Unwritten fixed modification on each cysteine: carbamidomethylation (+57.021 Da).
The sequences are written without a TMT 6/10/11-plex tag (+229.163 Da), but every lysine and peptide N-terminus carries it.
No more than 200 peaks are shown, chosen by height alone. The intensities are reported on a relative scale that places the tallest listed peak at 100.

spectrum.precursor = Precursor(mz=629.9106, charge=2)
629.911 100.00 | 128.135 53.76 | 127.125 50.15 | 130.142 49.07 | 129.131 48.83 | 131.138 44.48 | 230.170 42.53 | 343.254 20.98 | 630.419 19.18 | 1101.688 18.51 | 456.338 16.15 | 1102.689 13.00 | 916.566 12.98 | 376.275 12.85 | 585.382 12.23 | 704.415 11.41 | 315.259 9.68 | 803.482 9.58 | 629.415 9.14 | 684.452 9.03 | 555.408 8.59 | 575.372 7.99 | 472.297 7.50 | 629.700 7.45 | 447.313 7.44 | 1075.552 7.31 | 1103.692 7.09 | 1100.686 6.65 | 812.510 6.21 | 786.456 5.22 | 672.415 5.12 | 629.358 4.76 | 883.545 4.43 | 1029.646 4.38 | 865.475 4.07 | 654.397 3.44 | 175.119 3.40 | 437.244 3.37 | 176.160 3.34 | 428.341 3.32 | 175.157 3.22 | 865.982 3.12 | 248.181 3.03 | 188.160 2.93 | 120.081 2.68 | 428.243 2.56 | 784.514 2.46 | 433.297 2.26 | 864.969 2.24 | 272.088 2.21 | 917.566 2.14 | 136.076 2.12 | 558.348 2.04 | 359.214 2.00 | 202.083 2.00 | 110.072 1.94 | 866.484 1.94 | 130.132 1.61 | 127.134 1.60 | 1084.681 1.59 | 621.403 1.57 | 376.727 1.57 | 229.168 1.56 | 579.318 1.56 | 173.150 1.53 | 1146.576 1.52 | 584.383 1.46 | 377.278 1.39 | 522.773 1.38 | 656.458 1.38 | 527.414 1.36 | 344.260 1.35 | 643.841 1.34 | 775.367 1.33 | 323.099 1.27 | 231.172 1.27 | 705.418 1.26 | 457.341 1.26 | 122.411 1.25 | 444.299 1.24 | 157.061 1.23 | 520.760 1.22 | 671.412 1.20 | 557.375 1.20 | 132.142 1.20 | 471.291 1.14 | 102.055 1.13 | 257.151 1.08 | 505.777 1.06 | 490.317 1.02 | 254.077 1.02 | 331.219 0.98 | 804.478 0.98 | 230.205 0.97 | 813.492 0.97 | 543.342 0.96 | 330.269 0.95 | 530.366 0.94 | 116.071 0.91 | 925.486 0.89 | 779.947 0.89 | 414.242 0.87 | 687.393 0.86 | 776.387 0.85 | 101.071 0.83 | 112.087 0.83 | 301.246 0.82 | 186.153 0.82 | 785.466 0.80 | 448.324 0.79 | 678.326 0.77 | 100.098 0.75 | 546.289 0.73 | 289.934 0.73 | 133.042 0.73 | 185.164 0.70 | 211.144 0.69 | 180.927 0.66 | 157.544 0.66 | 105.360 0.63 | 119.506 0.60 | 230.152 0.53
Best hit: LLVEQAK (0.99)
Intensity explained: 71% | Protein match: Dual E2 ubiquitin-conjugating enzyme/E3 ubiquitin-protein ligase BIRC6 (BIRC6, A0A8V0XP61) | Protein positions: 2040-2046 | Observed mass: 1257.807 Da
Fragment matches: p++ = 629.911; reporter = 128.135; reporter = 127.125; reporter = 130.142; reporter = 129.131; reporter = 131.138; cleaved tag = 230.170; b1 = 343.254; b2 = 456.338; y6 = 916.566; y1 = 376.275; y4 = 704.415; a1 = 315.259; y5 = 803.482; b4 = 684.452; b3 = 555.408; y3 = 575.372; y2 = 447.313; b5 = 812.510; y5-NH3 = 786.456; b6 = 883.545; a2 = 428.341; a5 = 784.514; y6 isotope = 917.566; y3-NH3 = 558.348; reporter = 130.132; reporter = 127.134; p-NH3++ = 621.403; y1 isotope = 377.278; a4 = 656.458; a3 = 527.414; b1 isotope = 344.260; cleaved tag isotope = 231.172; y4 isotope = 705.418; b2 isotope = 457.341; reporter isotope = 132.142; E immonium = 102.055; y4-NH3 = 687.393; Q immonium = 101.071; y5-H2O = 785.466

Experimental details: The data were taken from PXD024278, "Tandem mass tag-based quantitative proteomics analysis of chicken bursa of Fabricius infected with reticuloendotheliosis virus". Species: Gallus gallus. The sample: strain: specific-pathogen-free chicken; material: bursa of Fabricius; fraction: 5. Proteolysis was carried out with trypsin. MS instrument: Q Exactive Plus | fragmentation: HCD.